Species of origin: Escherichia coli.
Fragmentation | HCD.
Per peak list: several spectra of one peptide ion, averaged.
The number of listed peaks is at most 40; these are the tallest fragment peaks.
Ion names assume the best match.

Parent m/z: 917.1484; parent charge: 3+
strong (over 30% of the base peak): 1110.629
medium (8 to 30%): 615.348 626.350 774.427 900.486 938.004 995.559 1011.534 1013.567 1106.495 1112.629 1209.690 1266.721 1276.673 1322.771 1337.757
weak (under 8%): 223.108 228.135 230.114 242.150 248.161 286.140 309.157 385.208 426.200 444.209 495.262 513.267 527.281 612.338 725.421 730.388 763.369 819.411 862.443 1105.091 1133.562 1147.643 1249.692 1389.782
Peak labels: 615.348 y5 | 900.486 y8 +GLD | 1013.567 y9 +I | 1112.629 y10 +V | 1249.692 y11 +H | 938.004 y17++ | 1011.534 y18++ +F | 819.411 b14++ | 995.559 y9-H2O | 286.140 internal GLD
Matches:
1. AITQQWFPGKDEVHVIGLDTPLER (confidence 90%)
Modified residues: none
Share of listed intensity explained: 26%
Cleavages seen: 7 of 23
From protein: Flagellar biosynthesis protein FlhA (flhA, P76298)
Position in protein: 585-608
Protein's organism: Escherichia coli
Order not shown by the fragments: A1-W6, P8-V13, G17-D19, T20-R24